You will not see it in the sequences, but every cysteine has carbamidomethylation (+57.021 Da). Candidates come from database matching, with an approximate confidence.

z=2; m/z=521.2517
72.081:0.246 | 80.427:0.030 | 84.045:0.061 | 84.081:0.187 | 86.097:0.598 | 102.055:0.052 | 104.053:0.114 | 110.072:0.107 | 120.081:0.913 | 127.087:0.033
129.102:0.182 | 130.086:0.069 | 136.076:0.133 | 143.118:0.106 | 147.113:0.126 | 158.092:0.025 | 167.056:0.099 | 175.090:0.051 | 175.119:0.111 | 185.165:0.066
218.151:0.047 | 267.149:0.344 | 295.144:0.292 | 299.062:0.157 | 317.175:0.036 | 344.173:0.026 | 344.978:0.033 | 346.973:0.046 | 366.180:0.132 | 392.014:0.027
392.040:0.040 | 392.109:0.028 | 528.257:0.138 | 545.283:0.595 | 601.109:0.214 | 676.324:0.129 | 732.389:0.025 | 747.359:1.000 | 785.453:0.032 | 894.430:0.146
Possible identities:
  FFAMPSWR	99%
Mods: none
Formula: C51H68N12O10S
Precursor error: -1.3 ppm
Share of listed intensity explained: 58%
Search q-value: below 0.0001
Protein: PHP domain protein (TPHV1_170020, A0A0B7GRQ1)
Protein positions: 738-745
Neutral mass: 1040.489 Da
Order not shown by the fragments: P5-W7
Annotation:
ion	m/z
imm(M)	104.053
imm(F)	120.081
y1-NH3	158.092
y1	175.119
a2	267.149
b2	295.144
y2-NH3	344.173
b3	366.180
y4-NH3	528.257
y4	545.283
y5	676.324
y6	747.359
y7	894.430

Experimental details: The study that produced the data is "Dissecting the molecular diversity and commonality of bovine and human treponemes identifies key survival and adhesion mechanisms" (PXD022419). Conditions of this sample: organism: Treponema phagedenis; material: cell pellet. Digestion: trypsin. Tandem mass spectra were obtained on Q Exactive.